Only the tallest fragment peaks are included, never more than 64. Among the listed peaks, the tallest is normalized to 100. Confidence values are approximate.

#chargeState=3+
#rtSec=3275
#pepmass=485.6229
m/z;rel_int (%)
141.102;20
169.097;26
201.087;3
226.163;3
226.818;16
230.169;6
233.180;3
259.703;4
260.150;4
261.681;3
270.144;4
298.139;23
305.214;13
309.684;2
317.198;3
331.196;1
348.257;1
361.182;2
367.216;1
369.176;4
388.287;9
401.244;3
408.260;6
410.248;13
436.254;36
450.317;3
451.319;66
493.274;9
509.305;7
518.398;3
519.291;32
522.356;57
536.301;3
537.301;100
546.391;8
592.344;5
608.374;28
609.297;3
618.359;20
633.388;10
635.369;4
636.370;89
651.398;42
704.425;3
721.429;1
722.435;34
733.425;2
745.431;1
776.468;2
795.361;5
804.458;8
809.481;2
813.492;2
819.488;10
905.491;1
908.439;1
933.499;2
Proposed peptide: [+304.2071]-MTVPAEAK[+304.2071] 0.99
Modified residues: a TMTpro tag on the N-terminus and a TMTpro tag on K8 | Explained intensity: 87% | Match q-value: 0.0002 | Protein match: Lipopolysaccharide biosynthesis protein (rffA, Q6MLY2) | Observed mass: 1453.847 Da
Fragment matches: 537.301 [b2+] | 636.370 [b3+] | 451.319 [y1+] | 522.356 [y2+] | 651.398 [y3+] | 436.254 [b1+] | 722.435 [y4+] | 519.291 [b2-H2O+] | 608.374 [a3+] | 169.097 [int PA] | 298.139 [int PAE] | 618.359 [b3-H2O+] | 141.102 [int PA-CO] | 410.248 [y5++] | 305.214 [tag ion] | 633.388 [y3-H2O+] | 819.488 [y5+] | 804.458 [b5+] | 509.305 [a2+] | 408.260 [a1+] | 369.176 [int PAEA] | 226.163 [y1++] | 261.681 [y2++] | 317.198 [y3-H2O++] | 201.087 [int AE] | 704.425 [y4-H2O+] | 401.244 [y5-H2O++] | 733.425 [b4+] | 933.499 [b6+] | 776.468 [a5+]

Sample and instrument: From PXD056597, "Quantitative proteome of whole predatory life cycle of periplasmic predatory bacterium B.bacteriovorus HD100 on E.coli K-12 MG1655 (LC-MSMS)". The sample material stems from Bdellovibrio bacteriovorus HD100. Sample conditions: strain: HD100 and K-12 MG1655; material: cell pellet; genotype: wild type; medium: Ca/HEPES buffer. Proteolysis was carried out with trypsin. Mass spectrometer used: Orbitrap Fusion Lumos.